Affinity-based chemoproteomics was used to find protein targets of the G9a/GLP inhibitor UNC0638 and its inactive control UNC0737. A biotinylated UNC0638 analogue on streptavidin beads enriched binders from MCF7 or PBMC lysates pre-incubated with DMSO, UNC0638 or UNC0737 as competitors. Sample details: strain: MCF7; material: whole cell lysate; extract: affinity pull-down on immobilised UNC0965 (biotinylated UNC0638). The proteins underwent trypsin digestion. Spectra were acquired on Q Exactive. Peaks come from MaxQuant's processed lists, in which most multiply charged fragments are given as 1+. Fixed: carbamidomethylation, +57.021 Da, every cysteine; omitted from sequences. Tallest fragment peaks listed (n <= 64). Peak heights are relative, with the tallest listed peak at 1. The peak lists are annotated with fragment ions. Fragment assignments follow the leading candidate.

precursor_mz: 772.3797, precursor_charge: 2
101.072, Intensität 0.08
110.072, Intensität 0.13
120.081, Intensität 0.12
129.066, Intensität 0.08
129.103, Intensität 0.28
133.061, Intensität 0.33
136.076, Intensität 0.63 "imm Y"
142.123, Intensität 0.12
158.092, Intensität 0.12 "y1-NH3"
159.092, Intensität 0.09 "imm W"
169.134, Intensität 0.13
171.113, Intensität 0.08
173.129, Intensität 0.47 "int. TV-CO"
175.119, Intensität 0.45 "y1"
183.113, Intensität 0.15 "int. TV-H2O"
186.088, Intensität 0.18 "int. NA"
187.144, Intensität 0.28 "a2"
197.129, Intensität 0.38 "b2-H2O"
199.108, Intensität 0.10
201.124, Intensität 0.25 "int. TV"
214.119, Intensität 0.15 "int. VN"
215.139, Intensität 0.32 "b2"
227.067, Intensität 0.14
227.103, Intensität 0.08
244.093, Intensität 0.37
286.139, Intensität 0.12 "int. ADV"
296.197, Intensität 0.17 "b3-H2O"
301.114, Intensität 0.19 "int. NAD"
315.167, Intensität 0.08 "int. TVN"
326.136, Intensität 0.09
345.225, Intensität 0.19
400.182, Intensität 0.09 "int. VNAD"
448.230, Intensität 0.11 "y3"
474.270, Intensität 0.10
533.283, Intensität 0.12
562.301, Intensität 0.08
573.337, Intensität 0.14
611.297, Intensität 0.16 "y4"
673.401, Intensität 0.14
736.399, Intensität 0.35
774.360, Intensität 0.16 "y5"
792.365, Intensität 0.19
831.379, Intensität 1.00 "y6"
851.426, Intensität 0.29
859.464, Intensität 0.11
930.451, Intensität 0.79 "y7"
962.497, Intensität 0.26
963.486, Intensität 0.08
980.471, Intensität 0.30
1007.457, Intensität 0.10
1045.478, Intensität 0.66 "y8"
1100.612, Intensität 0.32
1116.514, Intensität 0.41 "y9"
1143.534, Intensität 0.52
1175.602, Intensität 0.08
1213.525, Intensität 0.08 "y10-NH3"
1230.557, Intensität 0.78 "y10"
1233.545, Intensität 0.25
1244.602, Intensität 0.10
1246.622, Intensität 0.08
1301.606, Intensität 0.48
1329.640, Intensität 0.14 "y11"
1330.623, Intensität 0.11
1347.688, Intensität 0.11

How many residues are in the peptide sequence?
A total of 13 residues.

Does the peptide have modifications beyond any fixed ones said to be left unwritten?
No, none to report.

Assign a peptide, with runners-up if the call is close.
LTVNADVGYYSWR, almost certain, 99%

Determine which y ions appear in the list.
y1, y3, y4, y5, y6, y7, y8, y9, y10 and y11.

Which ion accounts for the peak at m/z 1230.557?
mz=1230.557; ion=y10; description=the last 10 residues (NADVGYYSWR), charge 1+

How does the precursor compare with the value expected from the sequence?
The mass error is -1.2 ppm, as the calculated m/z is 772.3806.